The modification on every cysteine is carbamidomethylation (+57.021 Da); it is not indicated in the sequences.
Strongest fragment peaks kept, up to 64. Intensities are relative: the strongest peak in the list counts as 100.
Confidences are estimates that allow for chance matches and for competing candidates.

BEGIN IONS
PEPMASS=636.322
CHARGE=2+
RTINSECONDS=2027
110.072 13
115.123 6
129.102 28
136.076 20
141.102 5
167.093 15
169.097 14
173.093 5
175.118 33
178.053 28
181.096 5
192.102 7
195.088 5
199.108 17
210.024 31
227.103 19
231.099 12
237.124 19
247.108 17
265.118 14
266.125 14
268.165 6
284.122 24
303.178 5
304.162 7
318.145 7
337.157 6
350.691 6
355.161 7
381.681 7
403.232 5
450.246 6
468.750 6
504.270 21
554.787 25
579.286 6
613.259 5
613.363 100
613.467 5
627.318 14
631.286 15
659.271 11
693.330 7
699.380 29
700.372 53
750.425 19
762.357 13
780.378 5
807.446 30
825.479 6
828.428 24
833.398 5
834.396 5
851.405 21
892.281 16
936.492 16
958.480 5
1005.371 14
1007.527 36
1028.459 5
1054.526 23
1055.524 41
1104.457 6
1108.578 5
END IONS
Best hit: YTAEGHPIVER
Match confidence: 99%
Alternative assignments: -
PTMs: none; Chemical formula: C56H86N16O18; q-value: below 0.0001; Source protein: Phosphoglycerate mutase (RAM_31260, A0A9R0P1P7); Location: 120-130; Species: Amycolatopsis mediterranei; Residues the ladder does not order: P7-I8
Peak labels: immonium H (110.072); immonium Y (136.076); int(GH-CO) (167.093); int(TA) (173.093); y1 (175.118); int(GH) (195.088); a2 (237.124); b2-H2O (247.108); b2 (265.118); y2 (304.162); b3-H2O (318.145); y3 (403.232); y8++ (468.750); y9++ (504.270); y10++ (554.787); y5 (613.363); precursor-H2O++ (627.318); a6 (631.286); b6 (659.271); y6 (750.425); y7 (807.446); b8-H2O (851.405); y8 (936.492); y9 (1007.527); y10 (1108.578)

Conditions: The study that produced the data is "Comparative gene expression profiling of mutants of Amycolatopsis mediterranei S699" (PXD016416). The sample originates from Amycolatopsis mediterranei S699. The sample: material: cells. The proteins had been digested by trypsin. What were the spectra measured on? Q Exactive.